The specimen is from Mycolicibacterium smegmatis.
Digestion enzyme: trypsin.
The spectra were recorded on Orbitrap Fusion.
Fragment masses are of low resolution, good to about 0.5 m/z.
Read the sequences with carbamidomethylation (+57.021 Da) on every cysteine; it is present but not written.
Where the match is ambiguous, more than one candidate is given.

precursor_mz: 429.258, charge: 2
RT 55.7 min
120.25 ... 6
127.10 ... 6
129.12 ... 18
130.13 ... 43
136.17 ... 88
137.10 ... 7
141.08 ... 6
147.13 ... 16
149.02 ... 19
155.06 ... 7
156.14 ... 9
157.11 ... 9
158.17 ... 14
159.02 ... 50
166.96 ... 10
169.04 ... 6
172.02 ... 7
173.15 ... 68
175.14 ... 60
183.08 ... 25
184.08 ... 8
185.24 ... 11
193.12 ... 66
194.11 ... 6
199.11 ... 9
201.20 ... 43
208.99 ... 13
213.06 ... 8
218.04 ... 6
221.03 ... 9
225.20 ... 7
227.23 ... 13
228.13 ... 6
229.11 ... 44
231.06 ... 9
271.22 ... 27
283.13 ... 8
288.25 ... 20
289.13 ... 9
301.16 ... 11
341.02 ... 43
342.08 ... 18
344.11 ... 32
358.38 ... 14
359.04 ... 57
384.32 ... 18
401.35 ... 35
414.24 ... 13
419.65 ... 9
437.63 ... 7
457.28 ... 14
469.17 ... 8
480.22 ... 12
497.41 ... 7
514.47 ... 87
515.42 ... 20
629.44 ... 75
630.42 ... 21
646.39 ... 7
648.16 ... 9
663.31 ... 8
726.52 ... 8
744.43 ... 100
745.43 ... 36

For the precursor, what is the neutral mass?
The neutral mass is 856.501 Da, from (m/z − 1.00728) × 2.

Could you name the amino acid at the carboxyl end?
R, that is, arginine.

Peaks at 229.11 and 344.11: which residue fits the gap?
The distance between the peaks is 115.00, which fits the residue mass of aspartate (D), 115.03.

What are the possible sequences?
IDDILLR - 99%

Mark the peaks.
175.14 (y1 +R) | 288.25 (y2 +L) | 401.35 (y3 +L) | 514.47 (y4 +I) | 629.44 (y5 +D) | 744.43 (y6 +D) | 229.11 (b2 +ID) | 344.11 (b3 +D) | 457.28 (b4 +I) | 157.11 (y1-H2O) | 271.22 (y2-NH3) | 384.32 (y3-NH3) | 497.41 (y4-NH3) | 201.20 (a2) | 515.42 (y4 isotope) | 630.42 (y5 isotope) | 745.43 (y6 isotope)

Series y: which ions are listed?
y1, y2, y3, y4, y5 and y6.

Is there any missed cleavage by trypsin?
No, none.

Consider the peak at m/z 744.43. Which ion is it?
m/z 744.43 is due to y6, that is, the last 6 residues (DDILLR), charge 1+.